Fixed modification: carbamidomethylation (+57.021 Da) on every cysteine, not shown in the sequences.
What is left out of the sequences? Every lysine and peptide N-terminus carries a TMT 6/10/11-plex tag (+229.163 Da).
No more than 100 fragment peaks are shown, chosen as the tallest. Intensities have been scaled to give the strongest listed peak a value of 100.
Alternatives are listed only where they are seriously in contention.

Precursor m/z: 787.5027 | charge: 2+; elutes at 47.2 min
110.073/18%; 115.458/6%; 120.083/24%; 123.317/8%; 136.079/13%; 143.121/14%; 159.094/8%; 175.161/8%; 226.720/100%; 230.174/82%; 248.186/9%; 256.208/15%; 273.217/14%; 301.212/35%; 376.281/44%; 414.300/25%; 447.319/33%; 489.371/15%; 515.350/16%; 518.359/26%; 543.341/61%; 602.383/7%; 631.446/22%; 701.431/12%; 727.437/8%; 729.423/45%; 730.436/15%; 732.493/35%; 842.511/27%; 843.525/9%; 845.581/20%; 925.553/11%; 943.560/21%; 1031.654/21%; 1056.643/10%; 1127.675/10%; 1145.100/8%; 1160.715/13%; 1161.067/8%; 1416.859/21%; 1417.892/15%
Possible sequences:
#1 ALEWLTLAAK (prob. 99%)
Formula: C69[13C]8H126N14[15N]2O18 | Monoisotopic mass: 1572.9645 Da | Share of listed intensity explained: 67% | Cleavages seen: 9 of 9 | Stretches of unproven order: none
What each peak is: imm W (159.094) | tag ion (230.174) | a1 (273.217) | b1 (301.212) | y1 (376.281) | b2 (414.300) | y2 (447.319) | a3 (515.350) | y3 (518.359) | b3 (543.341) | y4 (631.446) | a4 (701.431) | b4 (729.423) | b4 isotope (730.436) | y5 (732.493) | b5 (842.511) | b5 isotope (843.525) | y6 (845.581) | b6-H2O (925.553) | b6 (943.560) | y7 (1031.654) | b7 (1056.643) | b8 (1127.675) | y8 (1160.715)

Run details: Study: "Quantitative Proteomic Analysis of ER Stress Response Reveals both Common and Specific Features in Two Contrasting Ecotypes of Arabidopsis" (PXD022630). The sample was sourced from Arabidopsis thaliana. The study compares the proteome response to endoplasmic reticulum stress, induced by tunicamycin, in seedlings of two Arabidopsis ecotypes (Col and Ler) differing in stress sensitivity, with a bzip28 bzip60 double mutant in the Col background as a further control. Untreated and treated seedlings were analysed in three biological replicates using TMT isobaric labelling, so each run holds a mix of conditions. Experimental condition: material: whole seedlings. The sample was digested using trypsin. MS/MS on Q Exactive, fragmentation by HCD.